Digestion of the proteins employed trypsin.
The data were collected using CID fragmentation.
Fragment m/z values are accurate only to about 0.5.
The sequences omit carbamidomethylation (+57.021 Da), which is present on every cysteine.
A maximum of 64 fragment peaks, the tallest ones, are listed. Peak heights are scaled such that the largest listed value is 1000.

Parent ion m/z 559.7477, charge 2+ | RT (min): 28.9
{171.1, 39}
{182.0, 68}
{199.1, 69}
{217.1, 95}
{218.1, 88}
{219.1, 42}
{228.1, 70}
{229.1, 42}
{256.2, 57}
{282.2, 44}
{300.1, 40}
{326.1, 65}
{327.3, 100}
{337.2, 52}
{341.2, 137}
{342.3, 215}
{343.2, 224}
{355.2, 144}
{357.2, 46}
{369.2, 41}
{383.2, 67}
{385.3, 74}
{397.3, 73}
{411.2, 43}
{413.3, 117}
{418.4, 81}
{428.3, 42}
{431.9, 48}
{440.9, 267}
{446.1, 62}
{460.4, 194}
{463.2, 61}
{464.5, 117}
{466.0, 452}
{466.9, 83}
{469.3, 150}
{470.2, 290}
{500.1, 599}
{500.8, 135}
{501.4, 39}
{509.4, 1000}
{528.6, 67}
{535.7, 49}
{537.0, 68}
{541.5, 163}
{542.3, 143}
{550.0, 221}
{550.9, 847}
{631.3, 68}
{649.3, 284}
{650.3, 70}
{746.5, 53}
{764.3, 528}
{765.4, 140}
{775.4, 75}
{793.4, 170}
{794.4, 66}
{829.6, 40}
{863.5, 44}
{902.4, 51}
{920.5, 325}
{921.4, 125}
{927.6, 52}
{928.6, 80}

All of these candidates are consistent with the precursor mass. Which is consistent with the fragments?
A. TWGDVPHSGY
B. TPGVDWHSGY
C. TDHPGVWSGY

Final answer: B, TPGVDWHSGY. b and y ions matched to peaks: 9 for A, 18 for B and 10 for C.

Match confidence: 99%
Peak annotations:
326.1	y3
463.2	y4
649.3	y5
764.3	y6
863.5	y7
920.5	y8
509.4	y9²⁺
199.1	b2
256.2	b3
355.2	b4
470.2	b5
793.4	b7
440.9	b8²⁺
469.3	b9²⁺
631.3	y5-H2O
902.4	y8-H2O
337.2	b4-H2O
775.4	b7-H2O
171.1	a2
228.1	a3
327.3	a4
550.9	precursor-H2O²⁺
650.3	y5 isotope
765.4	y6 isotope
794.4	b7 isotope
921.4	y8 isotope